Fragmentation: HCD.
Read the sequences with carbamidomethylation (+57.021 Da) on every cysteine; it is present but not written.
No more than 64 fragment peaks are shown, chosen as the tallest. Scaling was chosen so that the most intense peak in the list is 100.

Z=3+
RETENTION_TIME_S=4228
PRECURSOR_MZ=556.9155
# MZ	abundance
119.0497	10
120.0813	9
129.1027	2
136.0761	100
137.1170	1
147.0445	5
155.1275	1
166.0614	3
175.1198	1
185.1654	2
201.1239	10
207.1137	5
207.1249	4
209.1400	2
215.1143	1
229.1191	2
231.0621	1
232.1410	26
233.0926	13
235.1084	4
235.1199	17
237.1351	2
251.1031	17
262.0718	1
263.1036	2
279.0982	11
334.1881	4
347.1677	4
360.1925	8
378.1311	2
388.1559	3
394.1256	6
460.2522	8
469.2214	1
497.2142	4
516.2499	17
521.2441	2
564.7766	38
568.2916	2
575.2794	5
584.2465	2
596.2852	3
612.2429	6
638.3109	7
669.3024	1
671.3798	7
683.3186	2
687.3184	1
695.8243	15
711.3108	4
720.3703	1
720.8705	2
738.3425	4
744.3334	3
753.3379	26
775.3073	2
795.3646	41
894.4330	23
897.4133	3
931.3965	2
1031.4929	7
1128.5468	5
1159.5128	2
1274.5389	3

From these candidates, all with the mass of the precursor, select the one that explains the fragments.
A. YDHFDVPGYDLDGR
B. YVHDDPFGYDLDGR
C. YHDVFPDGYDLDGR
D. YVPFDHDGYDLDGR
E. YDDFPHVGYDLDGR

Option E, YDDFPHVGYDLDGR.

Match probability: 99%
Annotation: 175.1198 is y(1), 232.1410 is y(2), 347.1677 is y(3), 460.2522 is y(4), 575.2794 is y(5), 738.3425 is y(6), 795.3646 is y(7), 894.4330 is y(8), 1031.4929 is y(9), 516.2499 is y(9)^2, 1128.5468 is y(10), 564.7766 is y(10)^2, 638.3109 is y(11)^2, 695.8243 is y(12)^2, 753.3379 is y(13)^2, 279.0982 is b(2), 394.1256 is b(3), 775.3073 is b(6), 388.1559 is b(6)^2, 931.3965 is b(8), 215.1143 is y(2)-17, 744.3334 is y(13)-18^2, 251.1031 is a(2), 201.1239 is int(DL-28), 207.1249 is int(PH-28), 209.1400 is int(HV-28), 229.1191 is int(DL), 231.0621 is int(DD), 235.1084 is int(DF-28), 235.1199 is int(PH), 237.1351 is int(HV), 263.1036 is int(DF), 334.1881 is int(PHV), 378.1311 is int(DDF), 497.2142 is int(DFPH), 669.3024 is int(PHVGYD), 120.0813 is Imm-F, 136.0761 is Imm-Y